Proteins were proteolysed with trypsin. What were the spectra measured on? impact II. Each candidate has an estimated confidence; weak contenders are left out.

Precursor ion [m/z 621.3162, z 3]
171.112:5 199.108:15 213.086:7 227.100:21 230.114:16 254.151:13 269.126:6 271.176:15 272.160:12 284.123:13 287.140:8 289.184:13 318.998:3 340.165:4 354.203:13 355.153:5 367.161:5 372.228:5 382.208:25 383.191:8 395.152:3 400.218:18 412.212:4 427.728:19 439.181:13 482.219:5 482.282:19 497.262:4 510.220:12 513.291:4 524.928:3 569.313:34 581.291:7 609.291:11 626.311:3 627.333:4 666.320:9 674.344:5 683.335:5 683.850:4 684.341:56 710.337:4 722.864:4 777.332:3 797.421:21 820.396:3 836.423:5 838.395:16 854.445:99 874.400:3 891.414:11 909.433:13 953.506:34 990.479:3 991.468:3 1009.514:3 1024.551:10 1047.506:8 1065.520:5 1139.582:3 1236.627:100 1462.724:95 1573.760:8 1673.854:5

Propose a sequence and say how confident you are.
LGTQPEPDAVGLDSGHIR, probability 0.99

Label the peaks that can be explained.
1236.627 is y12, 854.445 is y8, 1462.724 is y14, 684.341 is y6, 953.506 is y9, 569.313 is y5, 382.208 is b4-H2O, 227.100 is PE internal, 797.421 is y7, 427.728 is y8^2+, 482.282 is y4, 400.218 is b4, 230.114 is TQ internal, 838.395 is b8, 271.176 is y2-NH3, 199.108 is PE-CO internal, 254.151 is b3-H2O, 284.123 is PDA internal, 909.433 is b9, 439.181 is PEPD internal, 510.220 is PEPDA internal, 272.160 is b3, 891.414 is b9-H2O, 609.291 is b6-NH3, 1024.551 is y10, 666.320 is y6-H2O, 1573.760 is y15-NH3, 383.191 is b4-NH3, 1047.506 is b11-H2O, 213.086 is PD internal, 683.335 is y13^2+, 674.344 is y13-H2O^2+, 836.423 is y8-H2O, 171.112 is b2, 1065.520 is b11, 722.864 is y14-H2O^2+, 990.479 is b10-H2O, 991.468 is b10-NH3, 1139.582 is y11, 626.311 is b6

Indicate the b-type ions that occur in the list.
b2, b3, b4, b6, b8, b9 and b11.

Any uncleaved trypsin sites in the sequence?
It has none.